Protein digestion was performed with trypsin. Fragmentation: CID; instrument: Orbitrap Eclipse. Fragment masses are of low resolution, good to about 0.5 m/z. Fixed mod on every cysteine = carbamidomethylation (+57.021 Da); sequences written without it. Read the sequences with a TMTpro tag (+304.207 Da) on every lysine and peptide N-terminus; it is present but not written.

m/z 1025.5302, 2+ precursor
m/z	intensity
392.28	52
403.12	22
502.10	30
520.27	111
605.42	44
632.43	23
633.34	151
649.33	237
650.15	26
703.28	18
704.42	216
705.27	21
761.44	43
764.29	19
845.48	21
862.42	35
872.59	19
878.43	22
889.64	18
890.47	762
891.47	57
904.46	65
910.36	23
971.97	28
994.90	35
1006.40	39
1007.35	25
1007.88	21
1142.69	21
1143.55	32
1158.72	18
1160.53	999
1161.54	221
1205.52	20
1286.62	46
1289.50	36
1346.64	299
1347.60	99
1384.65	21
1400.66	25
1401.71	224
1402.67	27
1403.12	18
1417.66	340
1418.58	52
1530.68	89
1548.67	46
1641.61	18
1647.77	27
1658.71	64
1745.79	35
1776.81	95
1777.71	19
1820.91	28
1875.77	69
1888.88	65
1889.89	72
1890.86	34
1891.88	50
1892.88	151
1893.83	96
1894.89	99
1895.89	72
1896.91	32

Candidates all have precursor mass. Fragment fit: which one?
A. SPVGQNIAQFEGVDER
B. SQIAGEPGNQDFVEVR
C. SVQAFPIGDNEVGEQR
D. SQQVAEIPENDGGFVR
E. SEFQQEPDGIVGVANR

B fits best.

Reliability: very high
Labelled peaks:
1160.53,y10+
890.47,b6+
1417.66,y13+
1346.64,y12+
649.33,y5+
1401.71,b11+
1161.54,y10+ iso1
704.42,b4+
633.34,b3+
520.27,b2+
1347.60,y12+ iso1
1776.81,b14+
1530.68,y14+
1875.77,b15+
1658.71,y15+
891.47,b6+ iso1
392.28,b1+
1418.58,y13+ iso1
1286.62,b10+
1548.67,b12+
605.42,a3+
761.44,b5+
1006.40,y8+
1289.50,y11+
862.42,a6+
1143.55,y10-NH3+
1647.77,b13+
1402.67,b11+ iso1
650.15,y5+ iso1
1007.35,y8+ iso1
1400.66,y13-NH3+
632.43,y5-NH3+
403.12,y3+
1384.65,b11-NH3+
705.27,b4+ iso1
764.29,y6+
1777.71,b14+ iso1
1158.72,b9+